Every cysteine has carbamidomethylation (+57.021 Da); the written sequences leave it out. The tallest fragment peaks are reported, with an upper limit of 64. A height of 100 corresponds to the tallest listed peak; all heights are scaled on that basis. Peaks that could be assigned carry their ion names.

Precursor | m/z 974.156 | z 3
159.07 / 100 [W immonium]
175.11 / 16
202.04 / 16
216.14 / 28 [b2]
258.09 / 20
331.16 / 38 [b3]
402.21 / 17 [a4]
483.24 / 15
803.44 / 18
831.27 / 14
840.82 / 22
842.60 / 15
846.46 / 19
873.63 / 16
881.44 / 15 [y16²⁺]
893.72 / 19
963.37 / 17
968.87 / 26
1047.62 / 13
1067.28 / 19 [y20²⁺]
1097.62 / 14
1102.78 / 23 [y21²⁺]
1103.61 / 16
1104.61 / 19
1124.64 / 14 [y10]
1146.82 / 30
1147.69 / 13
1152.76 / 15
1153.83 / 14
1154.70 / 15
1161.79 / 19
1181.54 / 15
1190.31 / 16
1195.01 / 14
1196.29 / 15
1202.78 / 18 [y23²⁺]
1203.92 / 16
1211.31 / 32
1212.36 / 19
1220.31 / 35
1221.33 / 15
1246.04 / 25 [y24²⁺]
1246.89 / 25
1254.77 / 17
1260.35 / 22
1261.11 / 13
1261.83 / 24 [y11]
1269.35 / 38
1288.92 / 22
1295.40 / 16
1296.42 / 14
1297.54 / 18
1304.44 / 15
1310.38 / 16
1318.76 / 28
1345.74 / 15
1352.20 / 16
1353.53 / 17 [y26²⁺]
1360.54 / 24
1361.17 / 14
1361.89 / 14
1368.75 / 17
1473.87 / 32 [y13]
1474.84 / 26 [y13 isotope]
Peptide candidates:
* SQDVSTVAADGESTVPDHGPLRPTGLWK | fairly high
Mods: none
Molecular formula: C126H198N36O44
Theoretical neutral mass: 2919.4363 Da
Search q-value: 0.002
Observed mass: 2919.446 Da

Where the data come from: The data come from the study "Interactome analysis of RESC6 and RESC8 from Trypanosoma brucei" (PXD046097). Organism(s): Trypanosoma brucei. The study asks how the organizer protein RESC14 shapes protein interactions within the RNA editing substrate binding complex in Trypanosoma brucei mitochondria. RESC6 and RESC8 were TurboID-tagged in a RESC14 RNAi background, biotinylated mitochondrial proteins were pulled down with streptavidin, and the parental 29-13 cells served as the negative control. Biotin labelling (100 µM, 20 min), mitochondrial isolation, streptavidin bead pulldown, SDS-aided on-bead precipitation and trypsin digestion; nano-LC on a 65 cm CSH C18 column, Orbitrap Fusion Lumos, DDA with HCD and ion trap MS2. Sample details: strain: procyclic form 29-13; material: mitochondrial extract; extract: streptavidin pulldown of biotinylated proteins; genotype: RESC8-TurboID, RESC14 RNAi. Digestion: trypsin. Spectra were recorded on Orbitrap Fusion Lumos using HCD fragmentation. Fragment m/z values are accurate only to about 0.5.